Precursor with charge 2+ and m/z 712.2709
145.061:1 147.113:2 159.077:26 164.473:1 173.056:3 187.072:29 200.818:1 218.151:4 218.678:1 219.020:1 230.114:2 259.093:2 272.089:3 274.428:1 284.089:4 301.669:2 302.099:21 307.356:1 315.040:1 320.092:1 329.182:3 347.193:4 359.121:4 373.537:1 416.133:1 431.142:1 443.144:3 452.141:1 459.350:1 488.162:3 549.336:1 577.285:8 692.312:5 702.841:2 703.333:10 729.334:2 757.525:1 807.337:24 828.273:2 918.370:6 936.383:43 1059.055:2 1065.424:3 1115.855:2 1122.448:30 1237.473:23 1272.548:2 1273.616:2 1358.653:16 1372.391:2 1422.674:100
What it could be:
1) DADGEEDDTEEAK (0.99)
Modified residues: none; Share of listed intensity explained: 60%; Cleavages seen: 10 of 12; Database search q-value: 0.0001; Protein match: RNA helicase aquarius (Aqr, Q8CFQ3); Neutral mass: 1422.527 Da; Order taken from the database: D1-A2, T9-E10
Annotated peaks:
145.061 1 int(DG-CO)
147.113 2 y(1)
159.077 26 a(2)
164.473 1 none
173.056 3 int(DG)
187.072 29 b(2)
200.818 1 none
218.151 4 y(2)
218.678 1 none
219.020 1 none
230.114 2 none
259.093 2 int(EE)
272.089 3 none
274.428 1 none
284.089 4 b(3)-H2O
301.669 2 none
302.099 21 b(3)
307.356 1 none
315.040 1 none
320.092 1 none
329.182 3 y(3)-H2O
347.193 4 y(3)
359.121 4 b(4)
373.537 1 none
416.133 1 none
431.142 1 int(DGEE)
443.144 3 none
452.141 1 none
459.350 1 none
488.162 3 b(5)
549.336 1 none
577.285 8 y(5)
692.312 5 y(6)
702.841 2 none
703.333 10 none
729.334 2 none
757.525 1 none
807.337 24 y(7)
828.273 2 none
918.370 6 y(8)-H2O
936.383 43 y(8)
1059.055 2 none
1065.424 3 y(9)
1115.855 2 none
1122.448 30 y(10)
1237.473 23 y(11)
1272.548 2 none
1273.616 2 none
1358.653 16 none
1372.391 2 none
1422.674 100 none

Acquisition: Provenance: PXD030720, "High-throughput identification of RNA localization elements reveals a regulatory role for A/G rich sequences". Organism of origin: Mus musculus. Recorded for this sample: material: RNA pull-down eluate from differentiated neuronal cell lysate; extract: desthiobiotinylated RNA affinity purification. Enzyme: trypsin. Acquisition instrument: Q Exactive HF. Where isotope peaks gave a fragment's charge, it was converted to its singly charged m/z.